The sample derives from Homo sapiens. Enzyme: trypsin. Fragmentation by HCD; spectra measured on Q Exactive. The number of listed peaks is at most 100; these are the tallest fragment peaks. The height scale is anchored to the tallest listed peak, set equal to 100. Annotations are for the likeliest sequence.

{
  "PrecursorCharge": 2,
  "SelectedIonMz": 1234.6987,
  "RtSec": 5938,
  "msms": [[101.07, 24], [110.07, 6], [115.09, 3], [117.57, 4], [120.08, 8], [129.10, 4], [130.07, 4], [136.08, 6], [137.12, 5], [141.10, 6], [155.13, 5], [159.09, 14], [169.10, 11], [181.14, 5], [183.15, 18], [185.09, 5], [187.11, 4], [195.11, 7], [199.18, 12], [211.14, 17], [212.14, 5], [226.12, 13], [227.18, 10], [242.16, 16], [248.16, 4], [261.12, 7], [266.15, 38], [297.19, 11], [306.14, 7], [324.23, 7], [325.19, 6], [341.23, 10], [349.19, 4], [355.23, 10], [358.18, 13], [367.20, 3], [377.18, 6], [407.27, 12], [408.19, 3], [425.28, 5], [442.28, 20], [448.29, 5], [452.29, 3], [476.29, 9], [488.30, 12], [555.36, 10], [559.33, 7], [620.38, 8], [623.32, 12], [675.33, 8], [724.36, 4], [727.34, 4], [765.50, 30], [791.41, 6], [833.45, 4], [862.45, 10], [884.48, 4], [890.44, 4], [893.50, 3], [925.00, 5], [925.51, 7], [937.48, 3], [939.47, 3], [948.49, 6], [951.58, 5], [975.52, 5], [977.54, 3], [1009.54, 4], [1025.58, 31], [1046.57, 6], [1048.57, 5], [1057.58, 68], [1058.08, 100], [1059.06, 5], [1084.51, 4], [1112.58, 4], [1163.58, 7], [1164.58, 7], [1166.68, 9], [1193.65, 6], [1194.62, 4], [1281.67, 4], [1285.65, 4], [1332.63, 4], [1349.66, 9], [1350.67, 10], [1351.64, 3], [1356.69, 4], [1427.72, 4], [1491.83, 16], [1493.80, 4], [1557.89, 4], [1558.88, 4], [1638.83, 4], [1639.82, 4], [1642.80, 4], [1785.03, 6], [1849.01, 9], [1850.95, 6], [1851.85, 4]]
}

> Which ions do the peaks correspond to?
y1: 155.13
y2: 242.16
y3: 341.23
y4: 442.28
y5: 555.36
y7: 765.50
y8: 951.58
y10: 1166.68
y13: 1491.83
y16: 1849.01
y16++: 925.00
y19++: 1057.58
b2: 227.18
b3: 355.23
b4: 452.29
b6: 620.38
y1-H2O: 137.12
y19-CH4SO++: 1025.58
a2: 199.18
int(PPA): 266.15
int(PLL): 324.23
int(PIM(+15.99)): 358.18
int(PLLT): 425.28
int(PPAPI): 476.29
int(PPAPIM(+15.99)): 623.32
int(PLDTNW): 727.34
Imm-Q: 101.07
Imm-W: 159.09
y19++ isotope: 1058.08

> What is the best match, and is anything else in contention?
LLQPPAPIM(+15.99)PLDTNWPLLTVSK(+8.01)
Estimated confidence: high, 90%

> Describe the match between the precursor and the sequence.
The deviation from the calculated m/z of 1234.6893 is +7.6 ppm.

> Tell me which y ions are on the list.
y1, y2, y3, y4, y5, y7, y8, y10, y13, y16 and y19.